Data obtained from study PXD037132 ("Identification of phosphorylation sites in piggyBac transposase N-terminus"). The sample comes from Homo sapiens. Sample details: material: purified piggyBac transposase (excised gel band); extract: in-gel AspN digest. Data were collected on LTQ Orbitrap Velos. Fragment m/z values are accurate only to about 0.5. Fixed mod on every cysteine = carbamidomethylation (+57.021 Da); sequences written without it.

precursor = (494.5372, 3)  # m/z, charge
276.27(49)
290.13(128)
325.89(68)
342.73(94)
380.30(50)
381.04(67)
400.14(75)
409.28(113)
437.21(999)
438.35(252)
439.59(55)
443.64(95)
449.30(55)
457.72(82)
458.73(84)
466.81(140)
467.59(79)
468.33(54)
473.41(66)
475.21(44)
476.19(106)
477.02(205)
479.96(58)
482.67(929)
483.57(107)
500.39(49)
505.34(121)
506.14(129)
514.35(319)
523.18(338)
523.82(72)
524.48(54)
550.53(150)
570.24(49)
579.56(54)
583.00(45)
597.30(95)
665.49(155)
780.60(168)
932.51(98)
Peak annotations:
437.21	y3
523.18	b9^2
514.35	b4
438.35	y3 13C
780.60	y6
665.49	y5
550.53	y4
466.81	b8^2
290.13	y2
409.28	b7^2
932.51	b8
342.73	b6-18^2
457.72	b8-18^2
Best hit: DNHM[Oxidation]STDDLFDR [0.95]
Elemental formula: C59H88N18O25S
Calculated mass: 1480.5889 Da
Matched intensity: 51%
Precursor neutral mass: 1480.590 Da
Stretches of unproven order: D1-M4, S5-T6, D11-R12